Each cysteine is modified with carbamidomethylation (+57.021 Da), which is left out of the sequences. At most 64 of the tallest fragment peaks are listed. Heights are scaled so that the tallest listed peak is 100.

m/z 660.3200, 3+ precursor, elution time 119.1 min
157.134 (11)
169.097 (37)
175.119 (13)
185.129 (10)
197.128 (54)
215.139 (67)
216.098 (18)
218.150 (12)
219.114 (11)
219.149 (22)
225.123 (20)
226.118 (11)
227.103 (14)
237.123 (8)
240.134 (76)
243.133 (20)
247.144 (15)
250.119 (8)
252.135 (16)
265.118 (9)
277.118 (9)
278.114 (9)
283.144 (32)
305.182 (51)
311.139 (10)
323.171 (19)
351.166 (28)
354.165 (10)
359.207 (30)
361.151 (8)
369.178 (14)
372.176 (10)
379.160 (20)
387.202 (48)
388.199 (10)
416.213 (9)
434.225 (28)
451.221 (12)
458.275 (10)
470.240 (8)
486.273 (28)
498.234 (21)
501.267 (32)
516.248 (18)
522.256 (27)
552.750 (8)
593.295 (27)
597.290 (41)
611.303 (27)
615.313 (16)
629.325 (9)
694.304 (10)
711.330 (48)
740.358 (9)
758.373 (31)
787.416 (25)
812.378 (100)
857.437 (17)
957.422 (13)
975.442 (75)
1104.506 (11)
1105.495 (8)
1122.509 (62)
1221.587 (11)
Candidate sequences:
1. EIEPAAFVFYTNYESAK, probability 99%
Modifications: none; Calculated mass: 1977.9360 Da; Precursor error: +1.1 ppm; Bond coverage: 12 of 16; Protein match: Pyridoxine/pyridoxamine 5'-phosphate oxidase (pdxH, Q5LRI7); Taxon: Ruegeria pomeroyi; Observed mass: 1977.938 Da; Order not shown by the fragments: E1-I2, P4-A6, A16-K17
Peak labels:
157.134 (11) "none"
169.097 (37) "int. PA"
175.119 (13) "none"
185.129 (10) "none"
197.128 (54) "none"
215.139 (67) "a2"
216.098 (18) "int. TN"
218.150 (12) "y2"
219.114 (11) "int. AF"
219.149 (22) "int. FV-CO"
225.123 (20) "b2-H2O"
226.118 (11) "none"
227.103 (14) "int. EP"
237.123 (8) "int. YT-CO"
240.134 (76) "int. PAA"
243.133 (20) "b2"
247.144 (15) "int. FV"
250.119 (8) "int. NY-CO"
252.135 (16) "none"
265.118 (9) "int. YT"
277.118 (9) "none"
278.114 (9) "int. NY"
283.144 (32) "int. FY-CO"
305.182 (51) "y3"
311.139 (10) "int. FY"
323.171 (19) "none"
351.166 (28) "none"
354.165 (10) "b3-H2O"
359.207 (30) "none"
361.151 (8) "int. YTN-H2O"
369.178 (14) "int. EPAA"
372.176 (10) "b3"
379.160 (20) "int. YTN"
387.202 (48) "int. PAAF"
388.199 (10) "none"
416.213 (9) "y4-H2O"
434.225 (28) "y4"
451.221 (12) "b4-H2O"
458.275 (10) "none"
470.240 (8) "none"
486.273 (28) "int. PAAFV"
498.234 (21) "none"
501.267 (32) "none"
516.248 (18) "none"
522.256 (27) "b5-H2O"
552.750 (8) "y9-H2O^2"
593.295 (27) "b6-H2O"
597.290 (41) "y5"
611.303 (27) "b6"
615.313 (16) "none"
629.325 (9) "none"
694.304 (10) "y6-NH3"
711.330 (48) "y6"
740.358 (9) "b7-H2O"
758.373 (31) "b7"
787.416 (25) "none"
812.378 (100) "y7"
857.437 (17) "b8"
957.422 (13) "y8-H2O"
975.442 (75) "y8"
1104.506 (11) "y9-H2O"
1105.495 (8) "none"
1122.509 (62) "y9"
1221.587 (11) "y10"

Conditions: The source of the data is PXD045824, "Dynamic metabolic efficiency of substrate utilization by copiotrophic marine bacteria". The study's record names Alteromonas macleodii and Ruegeria pomeroyi DSS-3. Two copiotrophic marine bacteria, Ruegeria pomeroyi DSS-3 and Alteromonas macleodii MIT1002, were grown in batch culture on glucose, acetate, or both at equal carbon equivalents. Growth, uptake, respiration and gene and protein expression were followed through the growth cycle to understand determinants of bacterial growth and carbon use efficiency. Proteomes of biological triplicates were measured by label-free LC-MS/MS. Experimental condition: strain: DSS-3; material: cells; medium: acetate. Peptides were produced with trypsin as the protease. The instrument was Orbitrap Fusion.